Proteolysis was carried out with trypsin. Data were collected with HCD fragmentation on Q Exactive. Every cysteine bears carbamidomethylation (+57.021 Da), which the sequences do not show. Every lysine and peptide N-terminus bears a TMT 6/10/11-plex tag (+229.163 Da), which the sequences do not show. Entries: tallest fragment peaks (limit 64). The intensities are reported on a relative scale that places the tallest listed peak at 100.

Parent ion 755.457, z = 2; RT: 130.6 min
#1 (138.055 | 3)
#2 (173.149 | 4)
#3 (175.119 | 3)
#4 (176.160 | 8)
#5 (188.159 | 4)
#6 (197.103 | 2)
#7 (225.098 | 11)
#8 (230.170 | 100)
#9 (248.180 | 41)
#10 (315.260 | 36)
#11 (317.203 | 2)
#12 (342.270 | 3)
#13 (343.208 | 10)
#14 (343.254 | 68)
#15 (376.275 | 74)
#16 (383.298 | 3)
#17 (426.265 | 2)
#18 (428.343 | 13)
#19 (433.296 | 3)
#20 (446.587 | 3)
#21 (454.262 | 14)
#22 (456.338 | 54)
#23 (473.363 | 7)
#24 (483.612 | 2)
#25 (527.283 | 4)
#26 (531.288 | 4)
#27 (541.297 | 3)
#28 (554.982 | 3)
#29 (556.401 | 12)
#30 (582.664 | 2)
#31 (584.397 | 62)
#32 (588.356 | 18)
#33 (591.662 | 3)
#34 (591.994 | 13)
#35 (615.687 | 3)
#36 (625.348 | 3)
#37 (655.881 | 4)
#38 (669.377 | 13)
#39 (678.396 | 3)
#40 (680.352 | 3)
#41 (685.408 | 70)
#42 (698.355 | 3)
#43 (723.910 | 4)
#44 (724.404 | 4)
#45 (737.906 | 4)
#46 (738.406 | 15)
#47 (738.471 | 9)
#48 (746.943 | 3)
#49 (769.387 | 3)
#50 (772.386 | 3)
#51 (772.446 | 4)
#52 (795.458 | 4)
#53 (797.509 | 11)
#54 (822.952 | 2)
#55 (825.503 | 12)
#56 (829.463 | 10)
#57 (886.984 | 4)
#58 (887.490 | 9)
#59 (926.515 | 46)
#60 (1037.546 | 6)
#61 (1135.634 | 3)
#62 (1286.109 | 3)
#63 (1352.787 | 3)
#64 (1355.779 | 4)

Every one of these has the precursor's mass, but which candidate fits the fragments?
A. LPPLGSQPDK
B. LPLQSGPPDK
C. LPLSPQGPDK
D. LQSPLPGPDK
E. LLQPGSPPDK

LLQPGSPPDK, option E. The b and y ion matches total 3 for A, 6 for B, 3 for C, 3 for D and 11 for E.

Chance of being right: 99%
Assignments: cleaved tag (230.170), a1+ (315.260), b1+ (343.254), y1+ (376.275), a2+ (428.343), b2+ (456.338), a3+ (556.401), b3+ (584.397), y3+ (588.356), y4+ (685.408), b5+ (738.471), precursor-NH3++ (746.943), y5+ (772.446), a6+ (797.509), b6+ (825.503), y6+ (829.463), y7+ (926.515), y8-NH3+ (1037.546)